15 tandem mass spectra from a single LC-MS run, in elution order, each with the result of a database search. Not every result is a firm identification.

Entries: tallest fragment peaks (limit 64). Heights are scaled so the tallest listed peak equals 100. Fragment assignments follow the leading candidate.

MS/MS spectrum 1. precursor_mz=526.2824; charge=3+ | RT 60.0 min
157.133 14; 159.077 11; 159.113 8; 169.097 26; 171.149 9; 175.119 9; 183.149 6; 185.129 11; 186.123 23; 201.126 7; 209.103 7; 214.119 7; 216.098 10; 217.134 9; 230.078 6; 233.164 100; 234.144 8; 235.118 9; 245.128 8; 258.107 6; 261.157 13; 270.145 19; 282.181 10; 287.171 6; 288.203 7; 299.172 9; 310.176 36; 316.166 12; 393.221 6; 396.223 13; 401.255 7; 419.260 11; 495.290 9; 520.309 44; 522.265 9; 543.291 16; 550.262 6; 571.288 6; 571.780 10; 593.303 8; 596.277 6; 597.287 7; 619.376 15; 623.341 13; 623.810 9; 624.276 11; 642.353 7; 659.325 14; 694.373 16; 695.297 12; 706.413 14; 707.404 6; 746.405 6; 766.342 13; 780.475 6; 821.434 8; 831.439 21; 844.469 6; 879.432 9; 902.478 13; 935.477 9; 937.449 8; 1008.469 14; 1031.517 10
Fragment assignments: 234.144 y2, 419.260 y3, 520.309 y4, 619.376 y5, 706.413 y6, 821.434 y7, 935.477 y8, 245.128 b2, 316.166 b3, 543.291 b5, 201.126 y3-H2O^2, 217.134 a2, 282.181 int. PAI, 299.172 int. AIN, 396.223 int. PAIN, 495.290 int. PAINV
Top hit: FPAINVNDSVTK[Carbamidomethyl]SK 90%
Modifications: carbamidomethylation on K12
Bond coverage: 10 of 13
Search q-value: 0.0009
Organism: Cupriavidus metallidurans
Order not fixed by the main ion series: F1-P2, I4-N5, S13-K14

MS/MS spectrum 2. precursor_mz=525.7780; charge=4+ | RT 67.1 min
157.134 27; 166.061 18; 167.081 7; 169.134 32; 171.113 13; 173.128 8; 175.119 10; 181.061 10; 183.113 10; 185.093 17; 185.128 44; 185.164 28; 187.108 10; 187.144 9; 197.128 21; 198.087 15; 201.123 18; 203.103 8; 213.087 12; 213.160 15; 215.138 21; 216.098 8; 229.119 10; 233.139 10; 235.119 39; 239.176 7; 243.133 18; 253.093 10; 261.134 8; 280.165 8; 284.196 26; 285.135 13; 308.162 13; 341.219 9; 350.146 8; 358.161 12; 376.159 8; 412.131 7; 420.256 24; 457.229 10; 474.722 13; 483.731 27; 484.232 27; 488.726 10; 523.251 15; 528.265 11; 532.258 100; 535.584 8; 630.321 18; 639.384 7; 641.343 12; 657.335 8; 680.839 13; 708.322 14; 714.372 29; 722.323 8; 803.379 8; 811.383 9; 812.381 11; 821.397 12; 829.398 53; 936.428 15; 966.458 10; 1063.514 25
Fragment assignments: 341.219 y3, 171.113 y3^2, 714.372 y6, 829.398 y7, 966.458 y8, 483.731 y8^2, 1063.514 y9, 532.258 y9^2, 630.321 y11^2, 680.839 y12^2, 185.128 b2, 284.196 b3, 641.343 b6, 812.381 y7-NH3, 157.134 a2, 350.146 int. PHN[Deamidated], 358.161 int. IED, 457.229 int. VIED, 484.232 y8^2+i
Top hit: IAVIEDVTPVPHN[Deamidated]GC[Carbamidomethyl]RPPK 99%
Modifications: deamidation on N13 and carbamidomethylation on C15
Bond coverage: 10 of 18
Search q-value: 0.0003
Organism: Cupriavidus metallidurans
Order not fixed by the main ion series: I1-A2, I4-D6, P9-V10, G14-R16, P17-K19

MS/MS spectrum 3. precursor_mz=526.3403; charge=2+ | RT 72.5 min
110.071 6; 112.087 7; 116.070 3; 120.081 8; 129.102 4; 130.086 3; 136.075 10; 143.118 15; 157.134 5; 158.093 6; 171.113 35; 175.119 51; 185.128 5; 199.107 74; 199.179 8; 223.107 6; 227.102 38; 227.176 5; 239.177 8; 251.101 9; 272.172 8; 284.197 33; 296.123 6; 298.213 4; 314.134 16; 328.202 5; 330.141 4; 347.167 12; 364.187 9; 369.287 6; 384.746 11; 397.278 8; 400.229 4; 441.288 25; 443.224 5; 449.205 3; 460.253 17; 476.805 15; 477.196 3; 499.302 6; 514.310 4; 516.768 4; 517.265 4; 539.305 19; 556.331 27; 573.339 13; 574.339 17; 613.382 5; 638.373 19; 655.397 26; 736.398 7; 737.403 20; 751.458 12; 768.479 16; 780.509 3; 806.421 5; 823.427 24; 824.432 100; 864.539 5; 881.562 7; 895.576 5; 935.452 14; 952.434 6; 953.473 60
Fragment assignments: 175.119 y1, 272.172 y2, 556.331 y5, 655.397 y6, 328.202 y6^2, 768.479 y7, 384.746 y7^2, 881.562 y8, 441.288 y8^2, 476.805 y9^2, 171.113 b2, 284.197 b3, 397.278 b4, 780.509 b8, 158.093 y1-NH3, 539.305 y5-NH3, 638.373 y6-NH3, 751.458 y7-NH3, 864.539 y8-NH3, 143.118 a2, 369.287 a4, 298.213 int. ALL, 112.087 immonium R-NH3
Top hit: VALLVGARPR 99%
Modifications: none
Bond coverage: 7 of 9
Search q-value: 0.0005
Organism: Cupriavidus metallidurans
Order not fixed by the main ion series: G6-R8

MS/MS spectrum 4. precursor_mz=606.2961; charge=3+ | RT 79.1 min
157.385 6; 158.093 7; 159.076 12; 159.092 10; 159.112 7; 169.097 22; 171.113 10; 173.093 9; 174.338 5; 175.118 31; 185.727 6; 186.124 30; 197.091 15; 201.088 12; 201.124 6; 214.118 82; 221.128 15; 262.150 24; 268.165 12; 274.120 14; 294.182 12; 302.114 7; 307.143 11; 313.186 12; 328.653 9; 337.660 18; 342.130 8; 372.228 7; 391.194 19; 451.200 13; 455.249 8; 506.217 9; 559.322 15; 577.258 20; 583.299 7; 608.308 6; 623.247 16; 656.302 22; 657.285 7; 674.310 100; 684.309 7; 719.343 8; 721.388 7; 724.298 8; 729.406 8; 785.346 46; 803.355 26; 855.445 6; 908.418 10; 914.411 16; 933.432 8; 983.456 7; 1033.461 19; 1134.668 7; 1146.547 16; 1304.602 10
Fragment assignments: 175.118 y1, 262.150 y2, 391.194 y3, 506.217 y4, 577.258 y5, 674.310 y6, 337.660 y6^2, 803.355 y7, 1033.461 y9, 1146.547 y10, 1304.602 y12, 214.118 b2, 313.186 b3, 158.093 y1-NH3, 656.302 y6-H2O, 657.285 y6-NH3, 328.653 y6-H2O^2, 785.346 y7-H2O, 197.091 b2-NH3, 186.124 a2, 159.076 int. GT, 169.097 int. PA, 171.113 int. VA, 173.093 int. AE-CO, 201.088 int. AE
Top hit: VNVAEGTLT[Dehydrated]FEPADESR 80%; VNVAEGTLTFE[Dehydrated]PADESR 5%
Organism: Cupriavidus metallidurans

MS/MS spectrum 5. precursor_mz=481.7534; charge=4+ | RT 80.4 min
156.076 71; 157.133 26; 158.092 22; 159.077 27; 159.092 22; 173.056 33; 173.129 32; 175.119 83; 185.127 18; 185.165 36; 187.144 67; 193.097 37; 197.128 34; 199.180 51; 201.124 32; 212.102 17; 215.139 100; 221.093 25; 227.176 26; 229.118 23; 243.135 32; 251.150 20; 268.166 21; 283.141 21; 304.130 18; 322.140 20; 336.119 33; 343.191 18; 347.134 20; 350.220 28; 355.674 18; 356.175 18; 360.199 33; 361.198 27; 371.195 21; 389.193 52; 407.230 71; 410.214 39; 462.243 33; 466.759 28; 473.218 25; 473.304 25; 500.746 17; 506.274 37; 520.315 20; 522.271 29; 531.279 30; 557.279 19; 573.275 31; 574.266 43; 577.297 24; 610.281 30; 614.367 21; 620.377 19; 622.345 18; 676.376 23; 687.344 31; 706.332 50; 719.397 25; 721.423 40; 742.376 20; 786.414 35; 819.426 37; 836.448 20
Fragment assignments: 175.119 y1, 577.297 y4, 706.332 y5, 819.426 y6, 410.214 y6^2, 466.759 y7^2, 531.279 y8^2, 227.176 b2, 158.092 y1-NH3, 522.271 y8-H2O^2, 199.180 a2, 304.130 int. TGY-H2O, 322.140 int. TGY, 336.119 int. GYD
Top hit: LLSTGYDIEIIEAHH[Carbamidomethyl]R 20%; LLSTGYDIEIIEAH[Carbamidomethyl]HR 20%; other 60%

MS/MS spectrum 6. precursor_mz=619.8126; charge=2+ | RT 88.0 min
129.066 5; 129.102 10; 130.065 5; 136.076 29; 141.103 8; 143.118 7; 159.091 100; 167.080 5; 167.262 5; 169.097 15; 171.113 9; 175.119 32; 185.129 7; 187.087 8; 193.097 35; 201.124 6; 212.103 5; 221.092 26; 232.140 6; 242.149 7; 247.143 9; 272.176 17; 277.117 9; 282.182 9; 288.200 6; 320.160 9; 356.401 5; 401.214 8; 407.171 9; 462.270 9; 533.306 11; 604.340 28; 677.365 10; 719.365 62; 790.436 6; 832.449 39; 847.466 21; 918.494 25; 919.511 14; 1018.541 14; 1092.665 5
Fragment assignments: 175.119 y1, 288.200 y2, 462.270 y4, 533.306 y5, 604.340 y6, 719.365 y7, 832.449 y8, 1018.541 y9, 221.092 b2, 407.171 b3, 193.097 a2, 201.124 int. SL, 136.076 immonium Y, 159.091 immonium W
Top hit: GYWIDAASSLR 99%
Modifications: none
Bond coverage: 8 of 10
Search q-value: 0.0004
Organism: Cupriavidus metallidurans
Order not fixed by the main ion series: G1-Y2

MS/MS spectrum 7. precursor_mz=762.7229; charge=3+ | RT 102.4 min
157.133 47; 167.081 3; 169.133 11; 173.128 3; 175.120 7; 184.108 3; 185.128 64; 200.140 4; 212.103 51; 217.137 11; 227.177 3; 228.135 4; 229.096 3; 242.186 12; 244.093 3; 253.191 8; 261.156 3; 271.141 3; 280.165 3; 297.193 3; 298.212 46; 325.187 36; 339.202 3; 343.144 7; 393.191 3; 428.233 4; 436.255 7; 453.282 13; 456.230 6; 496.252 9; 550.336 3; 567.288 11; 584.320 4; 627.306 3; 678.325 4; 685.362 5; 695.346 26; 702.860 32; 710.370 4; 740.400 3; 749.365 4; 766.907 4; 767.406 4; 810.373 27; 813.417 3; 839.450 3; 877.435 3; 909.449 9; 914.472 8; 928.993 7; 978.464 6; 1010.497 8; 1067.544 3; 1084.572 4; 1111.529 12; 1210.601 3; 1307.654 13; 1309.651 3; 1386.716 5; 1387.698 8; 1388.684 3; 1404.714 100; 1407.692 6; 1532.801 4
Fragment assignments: 175.120 y1, 393.191 y3, 749.365 y6, 877.435 y7, 978.464 y8, 244.093 b3, 627.306 b7, 740.400 b8, 839.450 b9, 1067.544 b11, 685.362 y6-CH4SO, 813.417 y7-CH4SO, 914.472 y8-CH4SO, 1084.572 y10-CH4SO
Top hit: AN[Deamidated]GGLNVLVNNAGITQDQLAM[Oxidation]R 60%; other 40%

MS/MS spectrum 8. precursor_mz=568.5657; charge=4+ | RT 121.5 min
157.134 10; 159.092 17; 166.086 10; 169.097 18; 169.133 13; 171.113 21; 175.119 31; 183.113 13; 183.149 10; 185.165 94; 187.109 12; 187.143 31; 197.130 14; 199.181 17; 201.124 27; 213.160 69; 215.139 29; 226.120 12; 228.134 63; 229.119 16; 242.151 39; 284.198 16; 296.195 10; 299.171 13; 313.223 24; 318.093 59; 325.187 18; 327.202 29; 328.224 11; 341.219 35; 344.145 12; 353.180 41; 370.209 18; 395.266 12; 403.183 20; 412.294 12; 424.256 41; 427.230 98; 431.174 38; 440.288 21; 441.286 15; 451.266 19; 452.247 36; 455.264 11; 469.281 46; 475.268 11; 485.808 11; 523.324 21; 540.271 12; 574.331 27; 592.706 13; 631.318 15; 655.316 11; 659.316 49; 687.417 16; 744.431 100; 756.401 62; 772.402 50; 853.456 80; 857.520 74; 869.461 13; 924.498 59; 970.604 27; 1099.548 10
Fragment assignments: 175.119 y1, 159.092 y3^3, 574.331 y4, 687.417 y5, 744.431 y6, 857.520 y7, 970.604 y8, 485.808 y8^2, 659.316 b7, 772.402 b8, 853.456 b9-H2O, 427.230 b9-H2O^2, 228.134 int. GGL, 284.198 int. IIG, 299.171 int. AGGL, 318.093 int. SDD, 327.202 int. GGLV, 344.145 int. DDI, 431.174 int. SDDI
Top hit: KVMDAGGLVSDDIIIGLVK[Carbamidomethyl]DR 35%; other 65%

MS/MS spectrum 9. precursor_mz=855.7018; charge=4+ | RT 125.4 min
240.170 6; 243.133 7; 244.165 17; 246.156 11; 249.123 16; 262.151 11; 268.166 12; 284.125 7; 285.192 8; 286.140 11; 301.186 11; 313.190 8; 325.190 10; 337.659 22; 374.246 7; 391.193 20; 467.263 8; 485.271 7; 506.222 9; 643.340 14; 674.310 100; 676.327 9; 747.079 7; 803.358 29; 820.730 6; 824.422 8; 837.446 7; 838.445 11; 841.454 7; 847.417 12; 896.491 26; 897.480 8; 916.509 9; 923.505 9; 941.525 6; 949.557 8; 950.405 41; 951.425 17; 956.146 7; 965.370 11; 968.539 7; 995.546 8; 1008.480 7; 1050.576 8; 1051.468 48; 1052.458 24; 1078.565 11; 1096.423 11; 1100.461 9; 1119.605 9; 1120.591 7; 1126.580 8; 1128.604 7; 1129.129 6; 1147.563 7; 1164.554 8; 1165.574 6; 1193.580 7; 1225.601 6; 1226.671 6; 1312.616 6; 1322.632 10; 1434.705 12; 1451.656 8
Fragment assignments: 262.151 y2, 391.193 y3, 506.222 y4, 674.310 y6, 337.659 y6^2, 803.358 y7, 950.405 y8, 1051.468 y9, 1164.554 y10, 1322.632 y12, 1451.656 y13, 268.166 b3, 325.190 b4, 949.557 b18^2, 1128.604 b22^2, 1119.605 b22-H2O^2, 1226.671 b24-H2O^2, 240.170 a3, 249.123 int. TF, 284.125 int. PAD, 285.192 int. VK[Carbamidomethyl], 313.190 int. VNV
Top hit: GPLGTLSQPIHSLVK[Carbamidomethyl]VNVAEGTLTFEPADESR 25%; GPLGTLSQPIH[Carbamidomethyl]SLVKVNVAEGTLTFEPADESR 10%; other 65%

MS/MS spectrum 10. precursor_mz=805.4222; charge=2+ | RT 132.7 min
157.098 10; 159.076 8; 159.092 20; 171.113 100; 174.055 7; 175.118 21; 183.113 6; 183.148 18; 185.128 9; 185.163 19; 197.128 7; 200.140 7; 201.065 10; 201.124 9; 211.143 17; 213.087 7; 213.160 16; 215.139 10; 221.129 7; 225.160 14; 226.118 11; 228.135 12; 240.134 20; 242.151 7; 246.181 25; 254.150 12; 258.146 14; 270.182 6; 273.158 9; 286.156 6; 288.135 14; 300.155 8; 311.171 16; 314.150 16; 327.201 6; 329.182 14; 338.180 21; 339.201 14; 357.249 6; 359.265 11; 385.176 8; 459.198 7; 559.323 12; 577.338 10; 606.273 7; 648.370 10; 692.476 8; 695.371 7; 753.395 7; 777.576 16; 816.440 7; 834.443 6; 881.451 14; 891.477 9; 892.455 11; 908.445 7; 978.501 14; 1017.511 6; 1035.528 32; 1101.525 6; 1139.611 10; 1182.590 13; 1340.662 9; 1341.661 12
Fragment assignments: 246.181 y2, 359.265 y3, 577.338 y4, 648.370 y5, 834.443 y6, 891.477 y7, 978.501 y8, 1035.528 y9, 1182.590 y10, 1340.662 y12, 171.113 b2, 270.182 b3, 327.201 b4, 559.323 y4-H2O, 1017.511 y9-H2O, 228.135 int. AVG, 240.134 int. VGT-H2O, 258.146 int. VGT, 329.182 int. AVGT, 159.092 immonium W, 1341.661 y12+i
Top hit: VAVGTFGSGWAW[Dioxidation]LVK 90%
Modifications: dioxidation on W12
Bond coverage: 12 of 14
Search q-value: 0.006
Organism: Cupriavidus metallidurans
Order not fixed by the main ion series: V1-A2, V14-K15

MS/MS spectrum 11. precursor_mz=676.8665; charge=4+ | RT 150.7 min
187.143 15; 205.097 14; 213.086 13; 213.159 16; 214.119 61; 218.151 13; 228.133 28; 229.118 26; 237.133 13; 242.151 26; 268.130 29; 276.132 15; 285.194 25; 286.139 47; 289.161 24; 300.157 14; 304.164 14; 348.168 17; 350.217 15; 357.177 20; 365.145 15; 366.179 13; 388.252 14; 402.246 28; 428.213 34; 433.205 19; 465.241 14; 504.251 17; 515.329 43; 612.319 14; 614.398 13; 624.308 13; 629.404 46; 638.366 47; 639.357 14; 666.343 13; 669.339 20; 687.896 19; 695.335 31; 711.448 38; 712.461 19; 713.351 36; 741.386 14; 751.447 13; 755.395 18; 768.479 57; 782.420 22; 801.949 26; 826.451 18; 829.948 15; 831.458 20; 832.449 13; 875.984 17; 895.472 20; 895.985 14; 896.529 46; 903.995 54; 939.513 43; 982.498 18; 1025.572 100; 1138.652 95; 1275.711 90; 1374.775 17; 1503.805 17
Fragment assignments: 289.161 y2, 402.246 y3, 515.329 y4, 614.398 y5, 711.448 y6, 768.479 y7, 896.529 y8, 1025.572 y9, 1138.652 y10, 1275.711 y11, 638.366 y11^2, 1374.775 y12, 687.896 y12^2, 801.949 y14^2, 903.995 y16^2, 939.513 y17^2, 214.119 b3, 428.213 b5, 713.351 b8, 751.447 y7-NH3, 695.335 b8-H2O, 205.097 int. GF, 213.086 int. DP, 213.159 int. VL, 228.133 int. LN, 229.118 int. VE, 237.133 int. VH, 242.151 int. AAV, 276.132 int. AGF, 286.139 int. AVD, 304.164 int. GFV, 348.168 int. EVH-H2O, 350.217 int. VHI, 357.177 int. AAVD, 366.179 int. EVH, 433.205 int. GFVE, 465.241 int. VEVH
Top hit: AAAVDPSTLAGFVEVHIEQGPVLLNR picked at isotope +1 99%
Modifications: none
Bond coverage: 17 of 25
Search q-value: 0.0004
Organism: Cupriavidus metallidurans
Order not fixed by the main ion series: V4-D5, P6-T8, G11-F12, V13-E14, N25-R26

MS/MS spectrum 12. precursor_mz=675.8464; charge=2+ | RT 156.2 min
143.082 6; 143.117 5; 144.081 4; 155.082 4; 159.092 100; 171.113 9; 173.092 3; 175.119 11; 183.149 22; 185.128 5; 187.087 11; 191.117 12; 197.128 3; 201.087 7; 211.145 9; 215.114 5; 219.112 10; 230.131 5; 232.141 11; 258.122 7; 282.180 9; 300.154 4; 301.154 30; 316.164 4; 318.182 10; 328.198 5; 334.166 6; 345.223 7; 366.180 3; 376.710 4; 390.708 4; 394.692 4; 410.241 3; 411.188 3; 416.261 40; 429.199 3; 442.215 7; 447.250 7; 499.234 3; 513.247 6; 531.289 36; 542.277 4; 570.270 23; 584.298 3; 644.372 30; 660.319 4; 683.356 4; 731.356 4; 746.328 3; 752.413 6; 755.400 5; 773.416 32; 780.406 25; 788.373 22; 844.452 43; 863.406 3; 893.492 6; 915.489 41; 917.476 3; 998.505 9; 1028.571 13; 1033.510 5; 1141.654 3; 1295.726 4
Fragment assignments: 318.182 y2, 171.113 b2, 1033.510 b11, 410.241 b5-H2O, 143.117 a2, 159.092 immonium W
Top hit: VAVGTFGSGWAWL 25%; other 75%

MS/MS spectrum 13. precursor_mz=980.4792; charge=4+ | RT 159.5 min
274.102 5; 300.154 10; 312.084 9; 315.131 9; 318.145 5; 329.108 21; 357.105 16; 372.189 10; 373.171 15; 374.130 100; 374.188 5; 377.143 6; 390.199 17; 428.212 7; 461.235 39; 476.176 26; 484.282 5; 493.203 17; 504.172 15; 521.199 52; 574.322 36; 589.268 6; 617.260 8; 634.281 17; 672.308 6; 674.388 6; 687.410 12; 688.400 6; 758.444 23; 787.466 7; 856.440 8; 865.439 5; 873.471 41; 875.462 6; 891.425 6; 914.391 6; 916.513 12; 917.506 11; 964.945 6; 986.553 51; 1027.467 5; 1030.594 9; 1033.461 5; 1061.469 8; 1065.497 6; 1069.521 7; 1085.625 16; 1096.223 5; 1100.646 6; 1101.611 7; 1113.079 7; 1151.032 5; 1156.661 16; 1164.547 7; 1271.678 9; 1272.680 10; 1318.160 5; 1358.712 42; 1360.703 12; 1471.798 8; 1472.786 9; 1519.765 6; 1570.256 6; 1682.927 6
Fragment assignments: 390.199 y3, 461.235 y4, 574.322 y5, 687.410 y6, 758.444 y7, 873.471 y8, 986.553 y9, 1085.625 y10, 1156.661 y11, 1271.678 y12, 1358.712 y13, 1471.798 y14, 1113.079 y21^2, 1318.160 y25^2, 374.130 b3, 521.199 b4, 634.281 b5, 372.189 y3-H2O, 373.171 y3-NH3, 856.440 y8-NH3, 357.105 b3-NH3, 504.172 b4-NH3, 617.260 b5-NH3, 493.203 a4, 274.102 int. SEG, 300.154 int. LDA, 315.131 int. ADQ, 377.143 int. NDF, 428.212 int. ADQI, 1272.680 y12+i
Top hit: [Carbamidomethyl]-SNDFLFTSESVSEGHPDKVADQISDAVLDAILAQDK 35%; other 65%

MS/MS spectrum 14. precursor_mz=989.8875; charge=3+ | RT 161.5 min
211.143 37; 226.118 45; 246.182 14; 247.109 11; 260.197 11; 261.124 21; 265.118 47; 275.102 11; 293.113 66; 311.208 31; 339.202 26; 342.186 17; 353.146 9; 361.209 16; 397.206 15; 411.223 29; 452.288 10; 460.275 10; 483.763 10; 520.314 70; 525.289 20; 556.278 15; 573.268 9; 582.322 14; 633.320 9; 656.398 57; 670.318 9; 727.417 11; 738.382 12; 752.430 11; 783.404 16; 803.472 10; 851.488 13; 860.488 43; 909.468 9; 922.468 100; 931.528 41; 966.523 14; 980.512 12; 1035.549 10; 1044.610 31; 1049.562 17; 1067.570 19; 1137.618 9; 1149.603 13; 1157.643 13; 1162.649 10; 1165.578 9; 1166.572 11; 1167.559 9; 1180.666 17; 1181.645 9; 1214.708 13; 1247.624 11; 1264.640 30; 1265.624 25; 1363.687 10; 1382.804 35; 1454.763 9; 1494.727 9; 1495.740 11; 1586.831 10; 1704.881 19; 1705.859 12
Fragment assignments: 246.182 y2, 361.209 y3, 460.275 y4, 656.398 y6, 803.472 y7, 860.488 y8, 931.528 y9, 1044.610 y10, 1214.708 y12, 1382.804 y14, 293.113 b2, 275.102 b2-H2O, 556.278 b5-H2O, 1454.763 b13-H2O, 265.118 a2, 226.118 int. PAG, 339.202 int. LPAG, 397.206 int. PAVE, 411.223 int. PVVD, 452.288 int. PAGIL, 582.322 int. PAVEK[Carbamidomethyl]
Top hit: EYIPAVEK[Carbamidomethyl]GIVDTLPAGILAGFPVVDVK 35%; other 65%

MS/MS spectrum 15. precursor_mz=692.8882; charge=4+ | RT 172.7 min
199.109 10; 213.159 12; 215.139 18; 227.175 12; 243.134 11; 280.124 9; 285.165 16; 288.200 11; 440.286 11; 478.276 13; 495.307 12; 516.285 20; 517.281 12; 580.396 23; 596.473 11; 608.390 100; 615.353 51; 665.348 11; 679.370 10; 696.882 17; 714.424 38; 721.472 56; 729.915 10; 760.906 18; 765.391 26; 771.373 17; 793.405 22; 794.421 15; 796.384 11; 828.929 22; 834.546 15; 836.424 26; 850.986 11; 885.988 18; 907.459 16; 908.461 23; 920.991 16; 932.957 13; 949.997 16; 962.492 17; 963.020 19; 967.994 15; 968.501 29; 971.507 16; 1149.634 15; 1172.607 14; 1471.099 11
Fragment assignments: 288.200 y2, 516.285 y4, 615.353 y5, 714.424 y6, 760.906 y14^2, 967.994 y18^2, 285.165 b3, 495.307 b5, 608.390 b6, 721.472 b7, 834.546 b8, 793.405 b15^2, 828.929 b16^2, 920.991 b18^2, 971.507 b19^2, 478.276 b5-NH3, 962.492 b19-H2O^2, 963.020 b19-NH3^2, 213.159 int. LV, 215.139 int. TL, 227.175 int. LL, 968.501 y18^2+i
Top hit: AGRPLLIIAEDVEGEALATLVVNNIR with a sodium ion in place of a proton (+21.982 Da) (unlocalised) 90%
Organism: Cupriavidus metallidurans

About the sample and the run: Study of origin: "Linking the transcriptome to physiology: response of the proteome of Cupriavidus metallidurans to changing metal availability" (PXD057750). The sample analysed here came from Cupriavidus metallidurans CH34. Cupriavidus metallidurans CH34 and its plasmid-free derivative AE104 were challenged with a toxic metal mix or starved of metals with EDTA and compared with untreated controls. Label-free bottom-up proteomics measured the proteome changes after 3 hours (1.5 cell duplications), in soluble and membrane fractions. Recorded for this sample: medium: Tris-buffered mineral salt medium with sodium gluconate. Protein cleavage by trypsin. Recorded with HCD fragmentation (instrument: Orbitrap Exploris 480).